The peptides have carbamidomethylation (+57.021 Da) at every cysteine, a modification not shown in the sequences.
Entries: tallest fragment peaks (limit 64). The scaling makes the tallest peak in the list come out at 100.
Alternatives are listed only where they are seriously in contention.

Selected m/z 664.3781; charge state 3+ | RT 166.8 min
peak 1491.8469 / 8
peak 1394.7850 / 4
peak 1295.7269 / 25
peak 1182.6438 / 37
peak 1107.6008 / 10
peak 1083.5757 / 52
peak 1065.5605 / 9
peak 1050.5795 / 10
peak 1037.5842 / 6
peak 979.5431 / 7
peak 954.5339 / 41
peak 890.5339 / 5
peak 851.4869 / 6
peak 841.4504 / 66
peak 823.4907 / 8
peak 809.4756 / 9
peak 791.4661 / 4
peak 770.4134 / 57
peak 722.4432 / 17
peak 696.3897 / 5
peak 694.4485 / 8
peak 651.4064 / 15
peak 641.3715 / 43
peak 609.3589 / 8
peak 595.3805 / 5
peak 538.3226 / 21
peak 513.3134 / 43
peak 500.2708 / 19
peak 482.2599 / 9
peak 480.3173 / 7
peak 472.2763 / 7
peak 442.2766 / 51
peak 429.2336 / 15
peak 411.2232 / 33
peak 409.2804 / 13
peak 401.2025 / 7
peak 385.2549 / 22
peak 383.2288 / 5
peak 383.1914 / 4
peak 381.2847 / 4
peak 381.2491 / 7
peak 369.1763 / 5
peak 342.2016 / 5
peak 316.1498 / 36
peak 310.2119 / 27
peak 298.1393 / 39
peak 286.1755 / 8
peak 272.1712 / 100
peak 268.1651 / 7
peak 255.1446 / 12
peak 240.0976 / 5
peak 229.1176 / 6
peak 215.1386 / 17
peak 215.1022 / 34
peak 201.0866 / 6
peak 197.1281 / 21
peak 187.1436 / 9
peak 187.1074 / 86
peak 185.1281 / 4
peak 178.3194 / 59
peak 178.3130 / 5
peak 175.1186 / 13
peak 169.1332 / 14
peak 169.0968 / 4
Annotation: 175.1186 -> y1; 272.1712 -> y2; 385.2549 -> y3; 442.2766 -> y4; 513.3134 -> y5; 641.3715 -> y6; 770.4134 -> y7; 841.4504 -> y8; 954.5339 -> y9; 1083.5757 -> y10; 1182.6438 -> y11; 1295.7269 -> y12; 1394.7850 -> y13; 1491.8469 -> y14; 215.1022 -> b2; 316.1498 -> b3; 429.2336 -> b4; 500.2708 -> b5; 696.3897 -> b7; 809.4756 -> b8; 1037.5842 -> b10; 255.1446 -> y2-17; 1065.5605 -> y10-18; 298.1393 -> b3-18; 411.2232 -> b4-18; 482.2599 -> b5-18; 791.4661 -> b8-18; 890.5339 -> b9-18; 187.1074 -> a2; 472.2763 -> a5; 169.0968 -> AP internal; 169.1332 -> PV-28 internal; 185.1281 -> LA internal; 187.1436 -> TL-28 internal; 197.1281 -> PV internal; 201.0866 -> AE internal; 215.1386 -> TL internal; 229.1176 -> VE internal; 268.1651 -> APV internal; 286.1755 -> TLA internal; 310.2119 -> PVL internal; 342.2016 -> LVE internal; 381.2491 -> LAPV internal; 383.2288 -> TLAP internal; 409.2804 -> PVLV internal; 538.3226 -> PVLVE internal; 651.4064 -> PVLVEL internal
Candidate: DVTLAPVLVELAEQAGIPR
Match probability: 99%
PTMs: none
Precursor mass error: +1.3 ppm
Intensity explained: 86%
Cleavages seen: 17 of 18
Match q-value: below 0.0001

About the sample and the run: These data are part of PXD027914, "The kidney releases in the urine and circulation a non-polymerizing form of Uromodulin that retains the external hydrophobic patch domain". Experimental condition: organism: Homo sapiens; method: Orbitrap Fusion Lumos, trypsin digest, EThcD. Cleavage enzyme: trypsin. The spectra were recorded with HCD fragmentation.